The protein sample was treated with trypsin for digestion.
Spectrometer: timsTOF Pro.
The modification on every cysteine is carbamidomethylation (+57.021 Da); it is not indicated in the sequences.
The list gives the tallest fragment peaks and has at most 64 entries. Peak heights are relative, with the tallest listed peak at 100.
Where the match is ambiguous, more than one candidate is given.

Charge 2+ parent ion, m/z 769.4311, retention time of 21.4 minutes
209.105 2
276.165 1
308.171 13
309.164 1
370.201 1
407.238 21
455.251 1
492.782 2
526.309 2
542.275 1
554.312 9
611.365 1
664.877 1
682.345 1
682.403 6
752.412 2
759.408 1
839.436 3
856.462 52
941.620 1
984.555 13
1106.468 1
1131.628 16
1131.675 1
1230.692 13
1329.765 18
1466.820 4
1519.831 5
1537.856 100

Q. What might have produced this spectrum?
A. AHVVFKPSLQQQR
Chance of being right: 0.99

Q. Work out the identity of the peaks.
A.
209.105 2 b2
276.165 1 unassigned
308.171 13 b3
309.164 1 unassigned
370.201 1 unassigned
407.238 21 b4
455.251 1 unassigned
492.782 2 y8++
526.309 2 a5
542.275 1 unassigned
554.312 9 b5
611.365 1 unassigned
664.877 1 unassigned
682.345 1 unassigned
682.403 6 b6
752.412 2 unassigned
759.408 1 y6
839.436 3 y7-NH3
856.462 52 y7
941.620 1 unassigned
984.555 13 y8
1106.468 1 unassigned
1131.628 16 y9
1131.675 1 unassigned
1230.692 13 y10
1329.765 18 y11
1466.820 4 y12
1519.831 5 unassigned
1537.856 100 precursor